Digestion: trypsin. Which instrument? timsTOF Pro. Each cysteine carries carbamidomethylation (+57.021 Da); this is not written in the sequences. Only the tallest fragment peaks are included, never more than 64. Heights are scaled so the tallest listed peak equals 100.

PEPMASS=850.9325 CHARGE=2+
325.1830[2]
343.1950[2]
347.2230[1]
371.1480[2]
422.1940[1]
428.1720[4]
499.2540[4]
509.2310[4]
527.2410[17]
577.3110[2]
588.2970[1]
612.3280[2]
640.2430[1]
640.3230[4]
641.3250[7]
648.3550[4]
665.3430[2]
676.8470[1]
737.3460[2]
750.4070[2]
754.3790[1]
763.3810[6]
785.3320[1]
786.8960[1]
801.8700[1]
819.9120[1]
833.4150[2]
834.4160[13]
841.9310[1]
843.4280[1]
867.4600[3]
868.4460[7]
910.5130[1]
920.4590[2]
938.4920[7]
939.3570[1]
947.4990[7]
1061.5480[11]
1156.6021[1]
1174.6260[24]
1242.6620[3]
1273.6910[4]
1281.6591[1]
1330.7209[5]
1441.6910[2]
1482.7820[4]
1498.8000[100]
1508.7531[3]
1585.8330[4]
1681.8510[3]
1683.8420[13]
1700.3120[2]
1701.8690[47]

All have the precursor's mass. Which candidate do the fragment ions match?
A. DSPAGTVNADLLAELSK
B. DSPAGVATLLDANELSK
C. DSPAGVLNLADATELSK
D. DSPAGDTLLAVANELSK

Option: C; peptide: DSPAGVLNLADATELSK. Matched b and y ions per candidate: 6 for A, 8 for B, 18 for C and 6 for D.

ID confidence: 0.99
Ions assigned: 1498.8000 (y(15)), 1174.6260 (y(11)), 527.2410 (b(6)), 834.4160 (y(8)), 1061.5480 (y(10)), 938.4920 (b(10)), 947.4990 (y(9)), 763.3810 (y(7)), 1330.7209 (y(13)), 1585.8330 (y(16)), 1273.6910 (y(12)), 640.3230 (b(7)), 648.3550 (y(6)), 428.1720 (b(5)), 509.2310 (b(6)-18), 867.4600 (b(9)), 325.1830 (int. PAGV), 371.1480 (b(4)), 612.3280 (a(7)), 737.3460 (b(8)-17), 577.3110 (y(5)), 841.9310 (precursor-18^2), 754.3790 (b(8)), 347.2230 (y(3)), 1156.6021 (y(11)-18)